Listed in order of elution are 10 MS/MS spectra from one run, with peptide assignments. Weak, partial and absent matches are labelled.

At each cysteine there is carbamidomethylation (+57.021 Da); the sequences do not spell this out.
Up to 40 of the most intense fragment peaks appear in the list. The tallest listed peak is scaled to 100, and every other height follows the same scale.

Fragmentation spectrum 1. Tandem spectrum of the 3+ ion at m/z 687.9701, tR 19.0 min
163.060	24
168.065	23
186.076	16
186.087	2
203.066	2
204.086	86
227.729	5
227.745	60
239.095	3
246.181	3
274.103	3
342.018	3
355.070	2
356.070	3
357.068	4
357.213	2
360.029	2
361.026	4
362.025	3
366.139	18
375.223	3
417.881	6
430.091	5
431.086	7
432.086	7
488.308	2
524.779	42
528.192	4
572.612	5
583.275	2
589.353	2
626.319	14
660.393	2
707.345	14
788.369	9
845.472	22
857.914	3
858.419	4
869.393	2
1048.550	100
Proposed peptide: AN(HexNAc2Hex5)ATIEVK [0.90]
Calculated monoisotopic mass: 2060.8883 Da | Observed mass: 2060.888 Da | Residues whose order the peaks leave open: A1-N2, V7-K8
Peaks accounted for: 246.181 is y2 +VK, 375.223 is y3 +E, 488.308 is y4 +I, 589.353 is y5 +T, 660.393 is y6 +A, 186.087 is b2 +AN, 357.213 is y3-H2O, 583.275 is b6-NH3, 168.065 is ox HexNAc-2H2O, 186.076 is ox HexNAc-H2O, 204.086 is ox HexNAc, 366.139 is ox HexHexNAc, 417.881 is Y2(3+), 524.779 is Y1(2+), 528.192 is ox Hex2HexNAc, 626.319 is Y2(2+), 707.345 is Y3(2+), 788.369 is Y4(2+), 845.472 is Y0, 869.393 is Y5(2+), 1048.550 is Y1

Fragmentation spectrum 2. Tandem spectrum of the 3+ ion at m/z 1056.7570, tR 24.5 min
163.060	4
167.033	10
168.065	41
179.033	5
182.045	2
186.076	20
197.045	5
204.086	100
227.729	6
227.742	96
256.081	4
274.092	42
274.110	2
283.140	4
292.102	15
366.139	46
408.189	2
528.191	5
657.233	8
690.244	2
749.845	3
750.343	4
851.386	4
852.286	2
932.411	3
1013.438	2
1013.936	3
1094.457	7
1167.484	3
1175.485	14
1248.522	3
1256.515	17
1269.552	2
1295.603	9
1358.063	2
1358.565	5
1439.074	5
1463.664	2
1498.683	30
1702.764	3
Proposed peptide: no confident match
Observed mass: 3167.249 Da

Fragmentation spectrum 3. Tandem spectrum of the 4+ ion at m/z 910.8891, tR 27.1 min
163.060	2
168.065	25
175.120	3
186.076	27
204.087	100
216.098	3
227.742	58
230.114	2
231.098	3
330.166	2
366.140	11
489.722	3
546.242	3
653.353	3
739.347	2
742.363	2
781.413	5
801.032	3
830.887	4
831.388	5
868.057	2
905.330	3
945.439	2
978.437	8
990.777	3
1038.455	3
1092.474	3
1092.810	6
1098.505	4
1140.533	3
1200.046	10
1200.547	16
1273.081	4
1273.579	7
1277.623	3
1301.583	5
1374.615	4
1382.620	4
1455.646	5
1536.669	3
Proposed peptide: SQTNLTNCPFHDQPHLMR plus an N-glycan near 1445 Da; its composition is open [0.90]
Observed mass: 3639.527 Da
Peaks accounted for: 175.120 is y1 +R, 653.353 is y5, 781.413 is y6 +Q, 1277.623 is y10, 216.098 is b2 +SQ, 168.065 is ox HexNAc-2H2O, 186.076 is ox HexNAc-H2O, 204.087 is ox HexNAc, 366.140 is ox HexHexNAc, 868.057 is Y2(3+), 1098.505 is Y0(2+), 1200.046 is Y1(2+), 1273.081 is Y1+Fuc(2+), 1301.583 is Y2(2+), 1374.615 is Y2+Fuc(2+), 1382.620 is Y3(2+), 230.114 is QT internal, 1200.547 is Y1(2+) iso1, 1273.579 is Y1+Fuc(2+) iso1

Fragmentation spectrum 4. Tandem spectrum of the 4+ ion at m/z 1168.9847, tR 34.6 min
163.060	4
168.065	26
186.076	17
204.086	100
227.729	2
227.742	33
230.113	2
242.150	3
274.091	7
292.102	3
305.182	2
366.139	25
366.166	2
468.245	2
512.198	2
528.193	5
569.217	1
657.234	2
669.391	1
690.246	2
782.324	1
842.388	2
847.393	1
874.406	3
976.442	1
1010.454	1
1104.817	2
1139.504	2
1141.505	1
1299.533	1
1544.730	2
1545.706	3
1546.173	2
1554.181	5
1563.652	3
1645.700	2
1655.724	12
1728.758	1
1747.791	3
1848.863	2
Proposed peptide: LQAQDSGFYECYTPSTDTQYLGNYSAK with an N-glycan of about 1566 Da, composition not settled [0.90]
Observed mass: 4671.910 Da
Peaks accounted for: 305.182 is y3 +SAK, 468.245 is y4 +Y, 1544.730 is y14, 242.150 is b2 +LQ, 847.393 is b8, 1010.454 is b9 +Y, 1139.504 is b10 +E, 1299.533 is b11 +C, 1563.652 is b13 +YT, 168.065 is ox HexNAc-2H2O, 186.076 is ox HexNAc-H2O, 204.086 is ox HexNAc, 366.139 is ox HexHexNAc, 512.198 is ox HexHexNAcFuc, 528.193 is ox Hex2HexNAc, 1554.181 is Y0(2+), 1655.724 is Y1(2+), 1728.758 is Y1+Fuc(2+), 230.113 is TQ internal

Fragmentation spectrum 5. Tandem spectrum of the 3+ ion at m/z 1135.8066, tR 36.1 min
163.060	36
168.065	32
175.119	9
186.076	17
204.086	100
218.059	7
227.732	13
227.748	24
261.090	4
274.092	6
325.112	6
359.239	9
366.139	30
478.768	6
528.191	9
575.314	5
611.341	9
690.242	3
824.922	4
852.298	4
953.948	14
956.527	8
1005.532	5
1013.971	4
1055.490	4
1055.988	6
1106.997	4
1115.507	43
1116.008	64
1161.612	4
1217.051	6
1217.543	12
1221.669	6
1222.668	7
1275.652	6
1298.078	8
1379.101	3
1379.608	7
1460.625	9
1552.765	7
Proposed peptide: GCMESINYNGVNITDLAR carrying about 1378 Da of N-glycan of unsettled composition [0.90]
Observed mass: 3404.398 Da
Peaks accounted for: 175.119 is y1 +R, 359.239 is y3 +LA, 575.314 is y5 +TD, 218.059 is b2 +GC, 168.065 is ox HexNAc-2H2O, 186.076 is ox HexNAc-H2O, 204.086 is ox HexNAc, 366.139 is ox HexHexNAc, 528.191 is ox Hex2HexNAc, 1013.971 is Y0(2+), 1115.507 is Y1(2+), 1217.051 is Y2(2+), 1298.078 is Y3(2+), 1379.101 is Y4(2+), 261.090 is ME internal, 1116.008 is Y1(2+) iso1, 1217.543 is Y2(2+) iso1, 1379.608 is Y4(2+) iso1

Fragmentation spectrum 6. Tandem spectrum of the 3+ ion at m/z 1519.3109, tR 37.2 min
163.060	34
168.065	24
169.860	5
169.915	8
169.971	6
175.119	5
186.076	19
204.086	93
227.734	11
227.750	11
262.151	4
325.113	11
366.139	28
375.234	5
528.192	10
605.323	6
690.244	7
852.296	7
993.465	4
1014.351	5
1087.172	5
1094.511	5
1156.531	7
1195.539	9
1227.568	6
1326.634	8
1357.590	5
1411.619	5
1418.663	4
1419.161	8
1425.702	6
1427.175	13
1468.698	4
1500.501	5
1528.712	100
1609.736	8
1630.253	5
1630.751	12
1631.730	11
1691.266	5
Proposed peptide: GIASLTMDTHEAVVGNYTCEVTELSR, glycosylated (about 1703 Da of glycan, composition uncertain) [0.90]
Observed mass: 4554.911 Da
Peaks accounted for: 175.119 is y1 +R, 262.151 is y2 +S, 375.234 is y3 +L, 605.323 is y5 +TE, 993.465 is y8 +CEV, 1094.511 is y9 +T, 1156.531 is b11, 1227.568 is b12 +A, 1326.634 is b13 +V, 1425.702 is b14 +V, 1411.619 is y12-NH3, 1609.736 is y14-NH3, 168.065 is ox HexNAc-2H2O, 186.076 is ox HexNAc-H2O, 204.086 is ox HexNAc, 366.139 is ox HexHexNAc, 528.192 is ox Hex2HexNAc, 1087.172 is Y2(3+), 1427.175 is Y0(2+), 1528.712 is Y1(2+), 1630.253 is Y2(2+), 1630.751 is Y2(2+) iso1

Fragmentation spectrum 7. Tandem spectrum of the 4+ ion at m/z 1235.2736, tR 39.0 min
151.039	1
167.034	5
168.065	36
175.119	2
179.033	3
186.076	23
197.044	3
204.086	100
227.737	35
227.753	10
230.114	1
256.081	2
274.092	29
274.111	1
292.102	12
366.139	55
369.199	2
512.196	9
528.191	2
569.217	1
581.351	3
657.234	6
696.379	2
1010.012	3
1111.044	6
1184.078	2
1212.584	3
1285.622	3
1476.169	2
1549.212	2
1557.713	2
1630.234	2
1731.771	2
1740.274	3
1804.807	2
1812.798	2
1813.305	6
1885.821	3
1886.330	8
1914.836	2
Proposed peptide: TQLTCFLN(HexNAc6Hex6Fuc1NeuAc2)SSGIDIVGHR via the M+1 peak [0.90]
Calculated monoisotopic mass: 4936.0470 Da | Observed mass: 4937.065 Da (M+1 peak) | Residues whose order the peaks leave open: T1-Q2, L3-I12, I14-V15, G16-H17
Peaks accounted for: 175.119 is y1 +R, 369.199 is y3 +GH, 581.351 is y5 +IV, 696.379 is y6 +D, 230.114 is b2 +TQ, 168.065 is ox HexNAc-2H2O, 186.076 is ox HexNAc-H2O, 204.086 is ox HexNAc, 274.092 is ox NeuAc-H2O, 292.102 is ox NeuAc, 366.139 is ox HexHexNAc, 512.196 is ox HexHexNAcFuc, 528.191 is ox Hex2HexNAc, 657.234 is ox HexHexNAcNeuAc, 1111.044 is Y1(2+), 1184.078 is Y1+Fuc(2+), 1212.584 is Y2(2+), 1285.622 is Y2+Fuc(2+)

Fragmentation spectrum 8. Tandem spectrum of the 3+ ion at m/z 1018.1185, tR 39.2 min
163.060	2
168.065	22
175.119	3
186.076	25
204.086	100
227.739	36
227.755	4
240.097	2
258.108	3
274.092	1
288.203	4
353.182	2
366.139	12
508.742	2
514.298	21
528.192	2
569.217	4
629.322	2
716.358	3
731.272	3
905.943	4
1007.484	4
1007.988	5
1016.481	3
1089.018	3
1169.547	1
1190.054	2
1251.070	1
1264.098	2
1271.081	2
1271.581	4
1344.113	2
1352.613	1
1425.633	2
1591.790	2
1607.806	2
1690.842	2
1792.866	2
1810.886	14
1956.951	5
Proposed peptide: EQLFFN(HexNAc4Hex3Fuc1)LSDPELR [0.90]
Calculated monoisotopic mass: 3051.3330 Da | Observed mass: 3051.334 Da | Residues whose order the peaks leave open: E1-Q2, L3-L7, P10-E11
Peaks accounted for: 175.119 is y1 +R, 288.203 is y2 +L, 514.298 is y4 +PE, 629.322 is y5 +D, 716.358 is y6 +S, 258.108 is b2 +EQ, 240.097 is b2-H2O, 353.182 is b3-H2O, 168.065 is ox HexNAc-2H2O, 186.076 is ox HexNAc-H2O, 204.086 is ox HexNAc, 366.139 is ox HexHexNAc, 528.192 is ox Hex2HexNAc, 905.943 is Y1(2+), 1007.484 is Y2(2+), 1169.547 is Y4(2+), 1607.806 is Y0, 1810.886 is Y1, 1956.951 is Y1+Fuc, 1007.988 is Y2(2+) iso1

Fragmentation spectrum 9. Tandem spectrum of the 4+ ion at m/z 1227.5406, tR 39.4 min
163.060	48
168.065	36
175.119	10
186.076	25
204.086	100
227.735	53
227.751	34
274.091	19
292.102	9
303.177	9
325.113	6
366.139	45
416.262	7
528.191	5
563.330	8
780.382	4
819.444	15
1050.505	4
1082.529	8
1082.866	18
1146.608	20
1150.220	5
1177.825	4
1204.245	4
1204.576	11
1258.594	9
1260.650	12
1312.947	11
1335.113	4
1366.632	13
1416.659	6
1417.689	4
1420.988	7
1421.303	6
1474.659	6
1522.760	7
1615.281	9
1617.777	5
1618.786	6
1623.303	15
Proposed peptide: VMHGGANITGFQIVNNENPMVQQFIQR carrying about 1865 Da of N-glycan of unsettled composition [0.90]
Observed mass: 4906.133 Da
Peaks accounted for: 175.119 is y1 +R, 303.177 is y2 +Q, 416.262 is y3 +I, 563.330 is y4 +F, 819.444 is y6 +QQ, 1146.608 is y9 +PMV, 1260.650 is y10 +N, 1617.777 is y13 +NNE, 780.382 is b8, 168.065 is ox HexNAc-2H2O, 186.076 is ox HexNAc-H2O, 204.086 is ox HexNAc, 366.139 is ox HexHexNAc, 528.191 is ox Hex2HexNAc, 1082.529 is Y1(3+), 1150.220 is Y2(3+), 1204.245 is Y3(3+), 1623.303 is Y1(2+), 1082.866 is Y1(3+) iso1, 1204.576 is Y3(3+) iso1, 1618.786 is y13 iso1

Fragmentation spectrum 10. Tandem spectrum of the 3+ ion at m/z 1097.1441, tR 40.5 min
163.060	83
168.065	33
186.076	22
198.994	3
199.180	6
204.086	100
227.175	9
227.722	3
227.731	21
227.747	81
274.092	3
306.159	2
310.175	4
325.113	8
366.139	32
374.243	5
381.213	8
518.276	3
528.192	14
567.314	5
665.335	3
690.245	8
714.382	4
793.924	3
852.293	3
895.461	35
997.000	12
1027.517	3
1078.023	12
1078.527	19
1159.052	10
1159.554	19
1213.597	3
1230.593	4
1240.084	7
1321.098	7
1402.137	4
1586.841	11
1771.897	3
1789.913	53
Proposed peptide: ILFWAQN(HexNAc2Hex8)FSVAYK [0.90]
Calculated monoisotopic mass: 3288.4106 Da | Observed mass: 3288.410 Da | Residues whose order the peaks leave open: A5-N7, S9-V10, Y12-K13
Peaks accounted for: 310.175 is y2 +YK, 381.213 is y3 +A, 567.314 is y5 +SV, 714.382 is y6 +F, 1027.517 is y9 +AQN, 1213.597 is y10 +W, 227.175 is b2 +IL, 374.243 is b3 +F, 199.180 is a2, 168.065 is ox HexNAc-2H2O, 186.076 is ox HexNAc-H2O, 204.086 is ox HexNAc, 366.139 is ox HexHexNAc, 528.192 is ox Hex2HexNAc, 793.924 is Y0(2+), 895.461 is Y1(2+), 997.000 is Y2(2+), 1078.023 is Y3(2+), 1159.052 is Y4(2+), 1240.084 is Y5(2+), 1586.841 is Y0, 1789.913 is Y1, 518.276 is LFWA internal, 1078.527 is Y3(2+) iso1, 1159.554 is Y4(2+) iso1

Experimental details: The peptides result from digestion with trypsin. The technique used to fragment the peptides was HCD.